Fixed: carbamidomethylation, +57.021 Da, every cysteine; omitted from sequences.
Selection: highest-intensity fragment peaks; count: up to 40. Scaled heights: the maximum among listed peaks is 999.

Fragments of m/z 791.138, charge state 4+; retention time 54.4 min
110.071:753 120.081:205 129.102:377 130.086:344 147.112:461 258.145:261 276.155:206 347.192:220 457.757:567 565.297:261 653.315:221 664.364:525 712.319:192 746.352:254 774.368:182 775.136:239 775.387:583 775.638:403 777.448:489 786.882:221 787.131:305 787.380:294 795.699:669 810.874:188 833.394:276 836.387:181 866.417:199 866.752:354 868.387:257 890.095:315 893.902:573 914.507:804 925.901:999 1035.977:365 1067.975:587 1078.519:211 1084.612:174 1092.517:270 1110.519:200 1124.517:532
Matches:
- RLRPEEM[Oxidation]FETWEDDLNGIHIVAFAEK [0.99]
Modified residues: oxidation on M7
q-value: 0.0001
Measured neutral mass: 3160.523 Da
Ion assignments: y1 at 147.11; y2 at 276.16; y3 at 347.19; y5 at 565.30; y6 at 664.36; y7 at 777.45; y8 at 914.51; y8(2+) at 457.76; y10 at 1084.61; b10(2+) at 653.32; b11(2+) at 746.35; b12(2+) at 810.87; b13(2+) at 868.39; b14(2+) at 925.90; b17(2+) at 1067.98; b17(3+) at 712.32; b18(2+) at 1124.52; b19(3+) at 795.70; b20(3+) at 833.39; b21(3+) at 866.42; b22(3+) at 890.10; y1-H2O at 129.10; y1-NH3 at 130.09; y2-H2O at 258.15; precursor-CH4SO(4+) at 775.14; precursor-NH3(4+) at 786.88; H immonium at 110.07; F immonium at 120.08; precursor-CH4SO(4+) 13C at 775.39; precursor-CH4SO(4+) 13C2 at 775.64; precursor-NH3(4+) 13C at 787.13; precursor-NH3(4+) 13C2 at 787.38; b21(3+) 13C at 866.75

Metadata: Species of origin: Homo sapiens. Experimental condition: material: right atrium biopsy; clinical group: mitral valve regurgitation; fraction: 12. Protein digestion was performed with trypsin. Run on Q Exactive, fragmented with HCD.